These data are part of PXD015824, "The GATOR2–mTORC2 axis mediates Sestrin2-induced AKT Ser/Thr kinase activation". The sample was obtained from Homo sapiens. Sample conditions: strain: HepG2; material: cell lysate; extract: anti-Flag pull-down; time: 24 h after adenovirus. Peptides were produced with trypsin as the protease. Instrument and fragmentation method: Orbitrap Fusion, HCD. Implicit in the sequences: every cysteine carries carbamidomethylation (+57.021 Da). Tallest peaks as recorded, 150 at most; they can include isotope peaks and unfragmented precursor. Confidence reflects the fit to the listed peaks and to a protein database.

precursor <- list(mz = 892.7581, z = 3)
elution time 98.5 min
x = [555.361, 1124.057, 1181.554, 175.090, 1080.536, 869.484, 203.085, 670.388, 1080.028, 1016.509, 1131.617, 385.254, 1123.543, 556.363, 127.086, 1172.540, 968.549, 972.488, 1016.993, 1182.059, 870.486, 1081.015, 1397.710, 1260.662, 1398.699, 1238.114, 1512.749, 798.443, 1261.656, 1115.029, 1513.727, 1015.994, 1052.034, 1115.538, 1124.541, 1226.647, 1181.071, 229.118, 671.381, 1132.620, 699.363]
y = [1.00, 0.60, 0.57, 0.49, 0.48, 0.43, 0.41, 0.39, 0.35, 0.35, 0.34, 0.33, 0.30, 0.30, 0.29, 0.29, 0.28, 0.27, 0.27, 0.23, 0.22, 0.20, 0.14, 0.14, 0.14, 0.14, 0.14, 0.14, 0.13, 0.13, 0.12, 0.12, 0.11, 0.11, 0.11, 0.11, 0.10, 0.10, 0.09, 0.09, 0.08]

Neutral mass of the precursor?
Using (m/z − 1.00728) × 3, the mass is 2675.252 Da.

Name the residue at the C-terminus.
R = arginine.

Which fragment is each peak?
ion	m/z
y3	385.254
y5	555.361
y6	670.388
y7	798.443
y8	869.484
y9	968.549
y10	1131.617
y11	1260.662
y12	1397.710
y12(2+)	699.363
y13	1512.749
y17(2+)	972.488
y18(2+)	1015.994
y20(2+)	1080.028
y21(2+)	1123.543
y22(2+)	1181.071
b2	203.085
y21-NH3(2+)	1115.029
y22-NH3(2+)	1172.540
a2	175.090
internal ID	229.118
y5 13C	556.363
y8 13C	870.486
y20(2+) 13C	1080.536
y21-NH3(2+) 13C	1115.538
y10 13C	1132.620
y11 13C	1261.656

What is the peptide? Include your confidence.
AMIDSGASGNFIDHEYVAQN(deam)GIPLR
Chance of being right: 0.90

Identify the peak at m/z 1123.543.
That's y21(2+) at m/z 1123.543, in other words the last 21 residues (SGASGNFIDHEYVAQNGIPLR), charge 2+.

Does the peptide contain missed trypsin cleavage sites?
None present.

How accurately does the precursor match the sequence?
Calculated m/z: 892.7623; error: -4.7 ppm.

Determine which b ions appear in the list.
b2.